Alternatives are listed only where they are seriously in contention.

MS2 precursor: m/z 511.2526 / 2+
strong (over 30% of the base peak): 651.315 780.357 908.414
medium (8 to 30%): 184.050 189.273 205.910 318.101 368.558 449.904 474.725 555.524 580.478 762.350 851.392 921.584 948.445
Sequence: LGAEAM(+31.99)IER
How sure: 0.85
Other contenders: n/a
Modifications: dioxidation on M6
Calculated mass: 1020.4910 Da
Precursor mass error: -0.3 ppm
Explained intensity: 57%
Bonds covered: 4 of 8
Source protein: Geranylgeranyl diphosphate reductase (bchP, Q8KAB0)
Position in protein: 288-296
Organism: Chlorobaculum tepidum
Fragment ions: [(908.414, "y8+"), (780.357, "y6+"), (651.315, "y5+"), (851.392, "y7+"), (762.350, "y6-H2O+")]

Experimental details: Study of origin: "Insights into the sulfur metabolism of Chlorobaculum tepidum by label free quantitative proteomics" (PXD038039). Derived from Chlorobaculum tepidum TLS. Sample details: material: extracellular sulfur globules; time: 20 hours post incubation. Enzyme used for proteolysis: trypsin. Tandem mass spectra were obtained by HCD.